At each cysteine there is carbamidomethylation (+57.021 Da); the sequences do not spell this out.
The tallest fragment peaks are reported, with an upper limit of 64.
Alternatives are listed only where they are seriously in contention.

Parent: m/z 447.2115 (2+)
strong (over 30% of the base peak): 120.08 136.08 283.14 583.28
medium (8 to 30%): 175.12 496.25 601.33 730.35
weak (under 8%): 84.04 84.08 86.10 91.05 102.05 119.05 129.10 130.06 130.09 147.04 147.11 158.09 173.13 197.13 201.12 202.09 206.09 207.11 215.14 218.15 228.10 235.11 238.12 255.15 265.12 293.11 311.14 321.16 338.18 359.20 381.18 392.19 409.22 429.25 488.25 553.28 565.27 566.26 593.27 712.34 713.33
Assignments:
175.12 → y1+ +R
338.18 → y2+ +Y
409.22 → y3+ +A
496.25 → y4+ +S
583.28 → y5+ +S
730.35 → y6+ +F
311.14 → b2+ +YF
158.09 → y1-NH3+
321.16 → y2-NH3+
392.19 → y3-NH3+
565.27 → y5-H2O+
566.26 → y5-NH3+
712.34 → y6-H2O+
713.33 → y6-NH3+
283.14 → a2+
207.11 → FS-CO internal
235.11 → FS internal
120.08 → imm(F)
136.08 → imm(Y)
Ranking: {"YFSSAYR": "99%"}
Molecular formula: C42H56N10O12
Error: +0.6 ppm
Bond coverage: 6 of 6
Source protein: Uncharacterized protein (KIW84_061989, A0A9D5A582)
Protein positions: 4-10
Measured neutral mass: 892.408 Da

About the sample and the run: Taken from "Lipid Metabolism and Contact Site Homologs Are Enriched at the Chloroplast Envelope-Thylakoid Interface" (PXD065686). The sample analysed here came from Lathyrus oleraceus. The sample: material: chloroplast membrane fraction; extract: sucrose gradient membrane fraction, in-gel tryptic digest. Enzymatic digestion was performed using trypsin. Instrument | Orbitrap Eclipse.